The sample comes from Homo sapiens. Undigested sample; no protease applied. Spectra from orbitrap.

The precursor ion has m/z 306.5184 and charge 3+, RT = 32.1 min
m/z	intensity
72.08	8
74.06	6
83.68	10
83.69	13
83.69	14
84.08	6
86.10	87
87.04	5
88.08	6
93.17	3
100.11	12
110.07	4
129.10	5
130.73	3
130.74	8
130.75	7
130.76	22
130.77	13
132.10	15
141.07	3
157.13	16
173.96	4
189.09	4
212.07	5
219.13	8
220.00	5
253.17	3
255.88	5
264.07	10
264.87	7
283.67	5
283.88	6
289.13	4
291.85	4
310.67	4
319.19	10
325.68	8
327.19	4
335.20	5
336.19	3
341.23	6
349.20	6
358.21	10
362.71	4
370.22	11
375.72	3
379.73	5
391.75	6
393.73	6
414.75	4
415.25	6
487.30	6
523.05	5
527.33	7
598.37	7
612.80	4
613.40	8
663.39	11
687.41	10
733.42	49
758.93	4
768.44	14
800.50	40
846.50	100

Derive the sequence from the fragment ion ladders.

The neutral mass calculated from the precursor m/z 306.5184 and charge 3+ is 916.533 Da.

y ladder, read from the C-terminal end, beginning with water plus a proton (19.018):
y1 132.10: +113.08 = L/I
y2 219.13: +87.03 = S
y 733.42: +514.29 = an unresolved gap
y 846.50: +113.08 = L/I
Delta (MH+ - last y): 71.04 = A

b fragments, read from the N-terminus, starting with one proton (1.007):
b 341.23: +340.22 = an unresolved gap
b 598.37: +257.14 = a gap that fits E + K, or R + T (order open)
Step from the final b ion to the whole peptide (MH+ - H2O): 301.16 = an unresolved gap

b 341.23 plus y 733.42 differs from the neutral mass plus two protons by 156.10 = R
b 598.37 plus y 219.13 differs from the neutral mass plus two protons by 101.05 = T

These singly charged ions give only part of the sequence: ALR(257.14 Da)TSL. Each L may be isoleucine.

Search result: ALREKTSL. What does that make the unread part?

The gap of 257.14 is EK, calculated 257.138.
Peptide mass: 916.534 Da (calculated).

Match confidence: 0.90
Lower-ranked matches: ASLRVATSL (prob. 0.10)
Marked peaks (best match): 132.10 is y1 | 219.13 is y2 | 733.42 is y6 | 846.50 is y7 | 341.23 is b3 | 598.37 is b5 | 393.73 is b7^2 | 358.21 is y6-H2O^2 | 414.75 is y7-H2O^2 | 768.44 is b7-H2O | 157.13 is a2 | 189.09 is int TS | 527.33 is int LREK | 74.06 is imm(T) | 84.08 is imm(K-NH3) | 86.10 is imm(L/I)